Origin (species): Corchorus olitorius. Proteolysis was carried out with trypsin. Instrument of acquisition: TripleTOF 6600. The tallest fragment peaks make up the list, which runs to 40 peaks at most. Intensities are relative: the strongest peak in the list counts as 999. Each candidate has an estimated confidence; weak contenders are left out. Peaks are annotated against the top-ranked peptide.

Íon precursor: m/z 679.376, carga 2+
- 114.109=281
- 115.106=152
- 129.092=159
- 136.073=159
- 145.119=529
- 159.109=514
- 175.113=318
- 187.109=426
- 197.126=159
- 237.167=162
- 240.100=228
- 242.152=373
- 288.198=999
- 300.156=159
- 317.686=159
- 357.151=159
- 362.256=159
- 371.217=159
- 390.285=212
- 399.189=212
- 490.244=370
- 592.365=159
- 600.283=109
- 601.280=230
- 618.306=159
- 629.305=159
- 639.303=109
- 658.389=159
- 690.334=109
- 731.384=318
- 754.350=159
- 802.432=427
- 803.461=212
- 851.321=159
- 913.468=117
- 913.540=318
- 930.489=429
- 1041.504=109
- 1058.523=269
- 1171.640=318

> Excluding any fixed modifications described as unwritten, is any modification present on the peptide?
None to report.

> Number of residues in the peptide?
Length: 12 residues.

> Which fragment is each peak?
288.198 y(2)
159.109 a(2)
930.489 y(8)
802.432 y(7)
187.109 b(2)
490.244 y(4)
1171.640 y(10)
175.113 y(1)
731.384 y(6)
1058.523 y(9)
601.280 y(5)-NH3
618.306 y(5)
913.468 y(8)-NH3
1041.504 y(9)-NH3
600.283 y(5)-H2O

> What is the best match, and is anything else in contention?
{"SVIQQALQSDIR": 0.99}

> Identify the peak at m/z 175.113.
Identity of m/z 175.113: y(1) - the last residue (R), charge 1+.

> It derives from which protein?
Peroxidase (COLO4_29336, A0A1R3HF19), residues 45 to 56.

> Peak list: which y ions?
y1, y2, y4, y5, y6, y7, y8, y9 and y10.

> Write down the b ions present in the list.
b2.